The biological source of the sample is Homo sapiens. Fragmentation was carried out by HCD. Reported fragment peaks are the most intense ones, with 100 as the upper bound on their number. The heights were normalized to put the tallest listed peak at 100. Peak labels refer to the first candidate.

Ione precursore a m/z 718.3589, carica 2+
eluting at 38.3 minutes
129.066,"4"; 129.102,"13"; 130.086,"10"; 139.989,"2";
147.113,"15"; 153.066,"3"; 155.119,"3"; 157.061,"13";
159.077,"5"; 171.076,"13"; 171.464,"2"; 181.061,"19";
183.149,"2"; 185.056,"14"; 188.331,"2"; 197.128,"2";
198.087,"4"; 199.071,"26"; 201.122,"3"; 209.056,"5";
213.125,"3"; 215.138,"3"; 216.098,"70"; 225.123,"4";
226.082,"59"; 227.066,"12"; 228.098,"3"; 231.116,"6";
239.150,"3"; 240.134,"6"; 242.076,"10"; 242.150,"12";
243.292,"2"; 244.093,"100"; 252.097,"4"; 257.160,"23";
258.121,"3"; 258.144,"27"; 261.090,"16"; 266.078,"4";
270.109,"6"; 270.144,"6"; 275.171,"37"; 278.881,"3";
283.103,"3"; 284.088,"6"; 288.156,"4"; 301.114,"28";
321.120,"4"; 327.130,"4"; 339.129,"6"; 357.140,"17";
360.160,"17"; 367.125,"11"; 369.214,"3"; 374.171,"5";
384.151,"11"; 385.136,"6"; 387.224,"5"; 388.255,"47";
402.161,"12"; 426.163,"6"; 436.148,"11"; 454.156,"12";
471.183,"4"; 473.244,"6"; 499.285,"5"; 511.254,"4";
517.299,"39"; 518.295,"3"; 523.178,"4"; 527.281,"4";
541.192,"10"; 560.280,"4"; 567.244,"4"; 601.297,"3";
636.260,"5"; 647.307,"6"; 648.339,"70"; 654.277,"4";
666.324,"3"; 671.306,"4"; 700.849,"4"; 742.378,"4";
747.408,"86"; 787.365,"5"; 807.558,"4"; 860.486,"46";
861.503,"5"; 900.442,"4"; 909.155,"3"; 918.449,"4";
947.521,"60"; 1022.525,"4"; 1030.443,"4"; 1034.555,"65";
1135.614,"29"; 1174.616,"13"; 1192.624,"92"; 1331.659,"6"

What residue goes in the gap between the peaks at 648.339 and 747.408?
The residue mass of valine (V) is 99.068, which matches the gap of 99.069.

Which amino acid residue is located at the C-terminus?
Lysine (K)

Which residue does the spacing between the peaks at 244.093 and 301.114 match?
Subtraction gives 57.021, which matches the residue mass of glycine (G) (57.021).

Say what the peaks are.
147.113 y1 | 275.171 y2 | 388.255 y3 | 517.299 y4 | 648.339 y5 | 747.408 y6 | 860.486 y7 | 947.521 y8 | 1034.555 y9 | 1192.624 y11 | 244.093 b2 | 301.114 b3 | 402.161 b4 | 129.102 y1-H2O | 130.086 y1-NH3 | 257.160 y2-H2O | 258.144 y2-NH3 | 499.285 y4-H2O | 1174.616 y11-H2O | 226.082 b2-H2O | 227.066 b2-NH3 | 283.103 b3-H2O | 284.088 b3-NH3 | 384.151 b4-H2O | 385.136 b4-NH3 | 471.183 b5-H2O | 1030.443 b10-H2O | 216.098 a2 | 159.077 int. GT | 201.122 int. SI | 231.116 int. VM | 242.150 int. IQ | 261.090 int. ME | 270.144 int. SSI-H2O | 288.156 int. SSI | 360.160 int. VME | 374.171 int. MEI | 387.224 int. SSIV | 473.244 int. IVME

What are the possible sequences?
NEGTSSIVMEIQK
P(correct): 99%

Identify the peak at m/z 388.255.
Identity of m/z 388.255: y3 - the last 3 residues (IQK), charge 1+.

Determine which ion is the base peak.
Assignment for m/z 244.093: b2, i.e. the first 2 residues (NE), charge 1+.